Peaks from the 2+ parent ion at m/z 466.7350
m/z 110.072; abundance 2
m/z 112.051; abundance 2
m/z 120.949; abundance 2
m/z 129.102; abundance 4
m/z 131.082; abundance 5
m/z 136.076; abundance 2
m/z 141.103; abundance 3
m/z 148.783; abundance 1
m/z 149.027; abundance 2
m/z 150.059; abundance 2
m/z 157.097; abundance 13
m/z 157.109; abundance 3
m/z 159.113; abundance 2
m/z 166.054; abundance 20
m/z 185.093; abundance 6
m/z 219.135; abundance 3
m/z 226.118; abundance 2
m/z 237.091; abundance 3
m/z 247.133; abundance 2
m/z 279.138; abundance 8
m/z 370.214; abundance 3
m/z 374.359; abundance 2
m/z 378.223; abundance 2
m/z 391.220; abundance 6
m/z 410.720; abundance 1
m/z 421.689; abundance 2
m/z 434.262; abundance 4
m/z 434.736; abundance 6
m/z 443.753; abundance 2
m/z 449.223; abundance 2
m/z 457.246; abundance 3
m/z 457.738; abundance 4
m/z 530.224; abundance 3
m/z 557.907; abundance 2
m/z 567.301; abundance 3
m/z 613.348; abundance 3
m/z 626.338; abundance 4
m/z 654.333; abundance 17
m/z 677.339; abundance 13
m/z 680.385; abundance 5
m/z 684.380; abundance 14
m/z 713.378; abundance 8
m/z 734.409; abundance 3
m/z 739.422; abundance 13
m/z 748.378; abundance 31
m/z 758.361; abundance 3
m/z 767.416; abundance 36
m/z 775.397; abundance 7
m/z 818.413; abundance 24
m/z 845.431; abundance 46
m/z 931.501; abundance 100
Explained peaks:
  166.05 y(1)
  279.14 y(2)
  677.34 y(6)
  748.38 y(7)
  845.43 y(8)
  185.09 b(2)
  654.33 b(7)
  767.42 b(8)
  684.38 y(7)-CH4SO
  157.10 a(2)
  626.34 a(7)
  739.42 a(8)
  434.74 precursor-CH4SO(2+)
  567.30 PANRGA internal
Candidate: SPANRGALM[Oxidation]
Probability: 99%
Formula: C37H65N13O13S
Theoretical neutral mass: 931.4546 Da
Mass error: +1.0 ppm
Cleavages seen: 5 of 8
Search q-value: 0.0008
From protein: Transmembrane 9 superfamily member 2 (TM9SF2, Q99805)
Location: 392-400
Species: Homo sapiens
Neutral mass: 931.455 Da
Order not fixed by the main ion series: N4-A7

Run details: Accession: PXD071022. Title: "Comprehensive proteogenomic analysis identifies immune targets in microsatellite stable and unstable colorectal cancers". The sample comes from Homo sapiens. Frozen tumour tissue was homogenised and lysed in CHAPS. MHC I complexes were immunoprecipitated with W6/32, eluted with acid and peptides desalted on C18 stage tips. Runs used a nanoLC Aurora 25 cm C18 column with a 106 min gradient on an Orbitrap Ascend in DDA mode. Sample conditions: material: primary tumor tissue (colon); clinical group: colorectal adenocarcinoma; extract: HLA class I peptides (W6/32 immunoprecipitation). The experiment did not involve protease digestion of the sample. Measured on Orbitrap Ascend.